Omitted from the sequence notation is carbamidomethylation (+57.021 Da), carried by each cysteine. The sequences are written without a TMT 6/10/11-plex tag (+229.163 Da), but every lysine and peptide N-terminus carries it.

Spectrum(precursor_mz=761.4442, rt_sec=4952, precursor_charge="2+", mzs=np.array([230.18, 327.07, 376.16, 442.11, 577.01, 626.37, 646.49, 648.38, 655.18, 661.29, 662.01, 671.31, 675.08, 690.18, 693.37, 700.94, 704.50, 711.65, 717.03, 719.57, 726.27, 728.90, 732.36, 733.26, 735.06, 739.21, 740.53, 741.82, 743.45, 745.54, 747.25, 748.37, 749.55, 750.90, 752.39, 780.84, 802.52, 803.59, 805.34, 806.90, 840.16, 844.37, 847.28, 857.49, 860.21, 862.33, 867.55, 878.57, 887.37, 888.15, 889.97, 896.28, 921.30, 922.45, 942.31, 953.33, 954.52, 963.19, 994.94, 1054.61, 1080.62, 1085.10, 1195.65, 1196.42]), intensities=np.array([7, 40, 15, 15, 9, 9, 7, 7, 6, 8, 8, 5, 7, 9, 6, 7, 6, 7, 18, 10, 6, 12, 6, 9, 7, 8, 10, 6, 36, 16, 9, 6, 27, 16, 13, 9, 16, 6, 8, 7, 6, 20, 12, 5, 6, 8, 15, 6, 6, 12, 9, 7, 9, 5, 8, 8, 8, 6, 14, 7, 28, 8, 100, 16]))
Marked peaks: 230.18 [y2], 327.07 [y3], 442.11 [y4], 655.18 [y6], 896.28 [y8], 626.37 [b4], 867.55 [b6], 1080.62 [b8], 1195.65 [b9], 752.39 [precursor-H2O²⁺]
Potential peptides:
1. VALILQNVDPPN - near certain
Elemental formula: C66[13C]4H117N16[15N]O20; Calculated mass: 1520.8765 Da; Error: -1.8 ppm; Cleavages seen: 5 of 11; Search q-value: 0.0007; Precursor neutral mass: 1520.874 Da; Order not shown by the fragments: V1-I4, L5-Q6, N7-V8, P11-N12

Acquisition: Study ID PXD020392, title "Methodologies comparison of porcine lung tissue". Source species: Sus scrofa domesticus. Conditions of this sample: material: lung tissue; tmt mix: control and hydrogen sulfide inhalation lung samples; fraction: fraction 4. The proteins underwent trypsin digestion. Spectra were acquired by CID fragmentation; the instrument was Orbitrap Fusion Lumos. Fragments were measured at unit resolution, so match them within 0.5 m/z.